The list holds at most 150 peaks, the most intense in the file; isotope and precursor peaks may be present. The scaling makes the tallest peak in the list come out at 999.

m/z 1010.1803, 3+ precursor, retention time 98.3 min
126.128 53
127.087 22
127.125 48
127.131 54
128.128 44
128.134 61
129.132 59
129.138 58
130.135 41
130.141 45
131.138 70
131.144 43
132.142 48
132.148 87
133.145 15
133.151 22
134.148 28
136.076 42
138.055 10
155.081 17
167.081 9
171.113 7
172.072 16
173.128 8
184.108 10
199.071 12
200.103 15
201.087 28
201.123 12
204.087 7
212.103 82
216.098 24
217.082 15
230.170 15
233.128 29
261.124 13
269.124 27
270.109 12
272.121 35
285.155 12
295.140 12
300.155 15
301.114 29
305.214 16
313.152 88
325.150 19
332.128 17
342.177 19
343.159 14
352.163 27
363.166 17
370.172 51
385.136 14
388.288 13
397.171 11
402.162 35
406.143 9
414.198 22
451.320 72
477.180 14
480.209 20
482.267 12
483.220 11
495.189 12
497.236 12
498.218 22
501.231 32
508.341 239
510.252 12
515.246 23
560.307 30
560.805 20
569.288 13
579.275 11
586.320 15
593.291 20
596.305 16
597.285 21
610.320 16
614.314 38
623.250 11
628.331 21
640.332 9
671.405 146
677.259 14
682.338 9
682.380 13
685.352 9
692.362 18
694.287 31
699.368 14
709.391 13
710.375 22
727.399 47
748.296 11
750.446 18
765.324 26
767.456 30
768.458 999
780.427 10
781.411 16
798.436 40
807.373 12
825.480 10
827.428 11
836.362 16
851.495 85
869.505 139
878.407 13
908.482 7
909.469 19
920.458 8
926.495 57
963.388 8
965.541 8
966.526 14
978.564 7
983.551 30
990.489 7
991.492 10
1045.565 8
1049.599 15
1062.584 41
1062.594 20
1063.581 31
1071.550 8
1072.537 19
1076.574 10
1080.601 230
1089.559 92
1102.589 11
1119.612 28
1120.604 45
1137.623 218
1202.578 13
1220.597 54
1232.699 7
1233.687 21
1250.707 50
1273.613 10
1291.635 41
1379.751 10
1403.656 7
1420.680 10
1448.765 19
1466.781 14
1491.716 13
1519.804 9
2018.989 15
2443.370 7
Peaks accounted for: y1 +K[TMTpro] (451.320), y2 +G (508.341), y3 +Y (671.405), y4 +P (768.458), y5 +T (869.505), y6 +N (983.551), y7 +P (1080.601), y8 +G (1137.623), y9 +L (1250.707), y10 +E (1379.751), y11 +S (1466.781), b2 +VT (201.123), b5 +NGE (501.231), b6 +L (614.314), b7 +L (727.399), b8 +A (798.436), b9 +Q (926.495), b10 +Y (1089.559), b11 +M (1220.597), b12 +A (1291.635), b13 +E (1420.680), b14 +A (1491.716), y4-H2O (750.446), y5-H2O (851.495), y6-H2O (965.541), y6-NH3 (966.526), y7-H2O (1062.594), y8-H2O (1119.612), y8-NH3 (1120.604), y8-H2O++ (560.307), y9-H2O (1232.699), y9-NH3 (1233.687), y11-H2O (1448.765), y12-H2O (1519.804), b5-H2O (483.220), b6-H2O (596.305), b6-NH3 (597.285), b7-H2O (709.391), b7-NH3 (710.375), b8-H2O (780.427), b8-NH3 (781.411), b9-H2O (908.482), b9-NH3 (909.469), b10-H2O (1071.550), b10-NH3 (1072.537), b11-H2O (1202.578), b13-NH3 (1403.656), a2 (173.128), a6 (586.320), GP-CO internal (127.087), GP internal (155.081), LG internal (171.113), NG internal (172.072), PN-CO internal (184.108), SE-H2O internal (199.071), AQ internal (200.103), AE internal (201.087), PN internal (212.103), TN internal (216.098), SE internal (217.082), PY-CO internal (233.128), PY internal (261.124), GPN internal (269.124), PNT-H2O internal (295.140), GEL internal (300.155), NGE internal (301.114), PNT internal (313.152), MAE internal (332.128), AEAA internal (343.159), AQY internal (363.166), GPNT internal (370.172), TNGE internal (402.162), NGEL internal (414.198), YMAE internal (495.189), Y immonium (136.076), whole tag (305.214), reporter ion (126.128), reporter ion (127.125), reporter ion (127.131), reporter ion (128.128), reporter ion (128.134), reporter ion (129.132), reporter ion (129.138), reporter ion (130.135), reporter ion (130.141), reporter ion (131.138), reporter ion (131.144), reporter ion (132.142), reporter ion (132.148), reporter ion (133.145), reporter ion (133.151), reporter ion (134.148), y8-H2O++ iso1 (560.805)
Candidates:
1. VTNGELLAQYMAEAASELGPNTPYGK[TMTpro]	99%
Mods: a TMTpro tag on K26 | Molecular formula: C127[13C]7H211N31[15N]2O44S | Calculated monoisotopic mass: 3027.5184 Da | Error: +0.2 ppm | Matched intensity: 84% | Bonds covered: 22 of 25 | Protein: Endophilin-B2 (Sh3glb2, Q5PPJ9) | Protein's organism: Rattus norvegicus

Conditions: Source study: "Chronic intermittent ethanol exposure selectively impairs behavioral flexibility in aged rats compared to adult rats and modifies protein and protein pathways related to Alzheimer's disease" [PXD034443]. The specimen is from Rattus norvegicus. The sample: material: hippocampus; time: young adult (8 weeks old at start); tmt mix: ethanol gavage and water gavage rats; fraction: 23. Digestion protease: trypsin. Run on Q Exactive HF.